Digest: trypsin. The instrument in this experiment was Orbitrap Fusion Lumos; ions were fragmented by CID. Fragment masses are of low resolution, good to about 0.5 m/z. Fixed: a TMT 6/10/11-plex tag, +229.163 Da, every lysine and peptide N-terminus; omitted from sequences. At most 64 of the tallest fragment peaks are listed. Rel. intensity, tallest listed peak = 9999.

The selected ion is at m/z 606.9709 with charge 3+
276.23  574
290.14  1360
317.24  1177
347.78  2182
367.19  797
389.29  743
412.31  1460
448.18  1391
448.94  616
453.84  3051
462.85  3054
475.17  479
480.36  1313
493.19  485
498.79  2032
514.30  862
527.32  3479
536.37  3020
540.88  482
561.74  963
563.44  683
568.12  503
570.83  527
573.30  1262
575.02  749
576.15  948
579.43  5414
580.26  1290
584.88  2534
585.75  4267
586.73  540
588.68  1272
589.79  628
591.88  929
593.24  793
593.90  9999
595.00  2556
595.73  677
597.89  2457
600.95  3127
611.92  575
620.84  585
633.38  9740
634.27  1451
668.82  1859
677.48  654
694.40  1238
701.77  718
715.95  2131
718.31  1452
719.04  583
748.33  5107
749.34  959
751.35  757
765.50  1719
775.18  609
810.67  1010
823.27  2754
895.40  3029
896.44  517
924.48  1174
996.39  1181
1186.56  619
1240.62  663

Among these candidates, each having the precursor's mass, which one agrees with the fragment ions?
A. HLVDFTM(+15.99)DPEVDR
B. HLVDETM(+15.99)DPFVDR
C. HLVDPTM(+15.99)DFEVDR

Select B (HLVDETM(+15.99)DPFVDR).

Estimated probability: 0.99
Ion assignments: b_8²⁺ (593.90), y_5 (633.38), b_3 (579.43), y_6 (748.33), b_7-H2O²⁺ (527.32), precursor-H2O³⁺ (600.95), b_6²⁺ (462.85), b_6-H2O²⁺ (453.84), y_7 (895.40), y_4 or b_7²⁺ (536.37), b_12²⁺ or b_5 (823.27), b_8-H2O²⁺ (584.88), b_4²⁺ (347.78), b_10²⁺ (715.95), y_8²⁺ (498.79), b_11²⁺ (765.50), b_5²⁺ (412.31), y_12-NH3²⁺ or y_12-H2O²⁺ (718.31), y_5 isotope (634.27), y_7²⁺ (448.18), y_2 (290.14), b_2 (480.36), b_3 isotope (580.26), b_4 (694.40), y_8 (996.39), y_5²⁺ (317.24), b_6 (924.48), y_6 isotope (749.34), b_1 (367.19), y_3 (389.29), y_9²⁺ (563.44), y_10 (1240.62), b_8 (1186.56), y_10²⁺ (620.84), y_10-H2O²⁺ (611.92), y_7 isotope (896.44)